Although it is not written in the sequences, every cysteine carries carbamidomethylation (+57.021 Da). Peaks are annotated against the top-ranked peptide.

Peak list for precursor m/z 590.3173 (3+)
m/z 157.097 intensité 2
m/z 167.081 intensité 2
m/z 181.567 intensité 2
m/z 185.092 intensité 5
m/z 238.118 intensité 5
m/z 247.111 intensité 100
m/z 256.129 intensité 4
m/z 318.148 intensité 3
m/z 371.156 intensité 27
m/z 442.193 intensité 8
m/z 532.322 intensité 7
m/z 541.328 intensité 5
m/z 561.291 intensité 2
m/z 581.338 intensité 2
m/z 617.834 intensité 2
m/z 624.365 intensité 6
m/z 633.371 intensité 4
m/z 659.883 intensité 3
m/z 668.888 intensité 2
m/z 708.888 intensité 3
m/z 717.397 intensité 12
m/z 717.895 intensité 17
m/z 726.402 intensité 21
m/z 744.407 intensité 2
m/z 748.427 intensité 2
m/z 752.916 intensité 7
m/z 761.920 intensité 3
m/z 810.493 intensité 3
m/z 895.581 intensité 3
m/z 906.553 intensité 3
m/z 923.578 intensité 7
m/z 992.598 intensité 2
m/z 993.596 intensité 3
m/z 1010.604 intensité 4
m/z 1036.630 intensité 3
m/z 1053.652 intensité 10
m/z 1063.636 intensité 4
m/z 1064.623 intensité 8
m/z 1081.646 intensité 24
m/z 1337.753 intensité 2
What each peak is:
247.111  y2
318.148  y3
810.493  b8
923.578  b9
1010.604  b10
1081.646  b11
541.328  b11^2+
633.371  b13^2+
668.888  b14^2+
726.402  b15^2+
761.920  b16^2+
906.553  b9-17
992.598  b10-18
1063.636  b11-18
1064.623  b11-17
532.322  b11-18^2+
581.338  b12-17^2+
624.365  b13-18^2+
659.883  b14-18^2+
717.397  b15-18^2+
717.895  b15-17^2+
752.916  b16-18^2+
895.581  a9
1053.652  a11
157.097  internal PS-28
167.081  internal PS-18
185.092  internal PS
238.118  internal SAP-18
256.129  internal SAP
371.156  internal PSAD
442.193  internal PSADA
993.596  b10-18 iso1
Top candidate: QGGAKRVIISAPSADAPM
How sure: probable
Mods: none
Formula: C75H129N23O24S
Monoisotopic mass: 1767.9302 Da
Precursor error: -0.0 ppm
Share of listed intensity explained: 94%
Bonds covered: 8 of 17
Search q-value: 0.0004
Protein match: Glyceraldehyde-3-phosphate dehydrogenase (GAPDH, P04406)
Species: Homo sapiens
Observed mass: 1767.930 Da
Peptide ends: one end was not made by the enzyme
Order not shown by the fragments: Q1-I8, P12-S13, P17-M18

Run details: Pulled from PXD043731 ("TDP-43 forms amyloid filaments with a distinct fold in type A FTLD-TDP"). The sample comes from Homo sapiens. Digestion enzyme: chymotrypsin. The spectra come from Orbitrap Eclipse, and fragmentation was by HCD.